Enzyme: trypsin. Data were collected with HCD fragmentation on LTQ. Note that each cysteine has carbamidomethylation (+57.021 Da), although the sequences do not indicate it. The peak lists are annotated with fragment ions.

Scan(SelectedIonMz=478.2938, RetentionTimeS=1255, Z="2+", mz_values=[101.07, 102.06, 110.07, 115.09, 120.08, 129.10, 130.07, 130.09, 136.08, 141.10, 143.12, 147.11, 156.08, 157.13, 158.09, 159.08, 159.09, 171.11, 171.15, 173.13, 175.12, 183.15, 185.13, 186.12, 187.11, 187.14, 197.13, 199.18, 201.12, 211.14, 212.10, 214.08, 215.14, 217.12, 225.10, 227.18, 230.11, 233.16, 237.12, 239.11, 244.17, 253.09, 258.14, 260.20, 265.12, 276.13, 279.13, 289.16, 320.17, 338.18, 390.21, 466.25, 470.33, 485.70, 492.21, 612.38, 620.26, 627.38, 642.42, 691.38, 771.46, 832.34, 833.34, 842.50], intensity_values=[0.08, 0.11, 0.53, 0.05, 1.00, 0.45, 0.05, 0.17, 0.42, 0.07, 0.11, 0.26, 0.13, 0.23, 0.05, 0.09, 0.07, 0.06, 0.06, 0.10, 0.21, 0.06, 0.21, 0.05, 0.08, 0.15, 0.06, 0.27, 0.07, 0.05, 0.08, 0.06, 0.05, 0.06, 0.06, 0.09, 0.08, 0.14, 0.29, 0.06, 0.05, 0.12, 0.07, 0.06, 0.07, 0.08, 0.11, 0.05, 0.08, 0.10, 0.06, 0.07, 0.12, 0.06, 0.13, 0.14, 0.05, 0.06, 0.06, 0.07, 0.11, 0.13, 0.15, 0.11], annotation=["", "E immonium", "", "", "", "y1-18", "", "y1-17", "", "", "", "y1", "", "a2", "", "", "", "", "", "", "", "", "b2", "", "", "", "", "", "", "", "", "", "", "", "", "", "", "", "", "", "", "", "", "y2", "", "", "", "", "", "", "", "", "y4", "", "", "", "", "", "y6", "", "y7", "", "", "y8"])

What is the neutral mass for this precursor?
954.573 Da, which is the difference m/z − 1.00728 multiplied by 2.

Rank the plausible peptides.
IAETAPIIK, confident